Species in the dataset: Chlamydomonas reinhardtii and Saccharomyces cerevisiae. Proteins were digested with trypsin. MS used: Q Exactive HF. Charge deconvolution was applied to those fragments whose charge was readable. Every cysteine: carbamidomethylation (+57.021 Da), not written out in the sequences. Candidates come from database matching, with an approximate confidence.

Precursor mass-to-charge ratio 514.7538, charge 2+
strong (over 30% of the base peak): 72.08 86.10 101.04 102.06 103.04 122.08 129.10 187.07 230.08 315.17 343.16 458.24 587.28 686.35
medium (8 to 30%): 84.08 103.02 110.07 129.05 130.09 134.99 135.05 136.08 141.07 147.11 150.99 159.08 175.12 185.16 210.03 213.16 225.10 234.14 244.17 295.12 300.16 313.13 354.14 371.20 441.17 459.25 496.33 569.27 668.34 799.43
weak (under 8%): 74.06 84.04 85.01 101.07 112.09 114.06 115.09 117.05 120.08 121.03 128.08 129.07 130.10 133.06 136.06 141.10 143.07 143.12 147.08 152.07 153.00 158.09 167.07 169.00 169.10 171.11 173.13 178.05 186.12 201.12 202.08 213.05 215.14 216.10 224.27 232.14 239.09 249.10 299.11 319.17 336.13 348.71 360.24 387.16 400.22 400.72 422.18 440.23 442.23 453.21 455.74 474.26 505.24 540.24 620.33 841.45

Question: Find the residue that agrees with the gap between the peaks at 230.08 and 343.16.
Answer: Spacing 113.08 -> leucine or isoleucine (L/I), residue mass 113.08.

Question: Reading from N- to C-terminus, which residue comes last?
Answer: K (lysine).

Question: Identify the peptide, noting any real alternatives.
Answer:
1) [+43.0058]-GELVESHSK 0.85

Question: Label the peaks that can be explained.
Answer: imm V at 72.08, imm E-H2O at 84.04, imm K-NH3 at 84.08, imm L/I at 86.10, b1 at 101.04, imm E at 102.06, imm H at 110.07, y1-H2O at 129.10, y1-NH3 at 130.09, y1 at 147.11, internal LV-CO at 185.16, a2 at 202.08, internal LV at 213.16, internal SH at 225.10, b2 at 230.08, y2 at 234.14, a3 at 315.17, internal ESH-H2O at 336.13, b3 at 343.16, internal ESH at 354.14, y3 at 371.20, y7²⁺ at 400.22, y4-H2O at 440.23, internal ESHS at 441.17, b4 at 442.23, internal VESH at 453.21, y8-H2O²⁺ at 455.74, y4 at 458.24, y5-H2O at 569.27, y5 at 587.28, y6-H2O at 668.34, y6 at 686.35, y7 at 799.43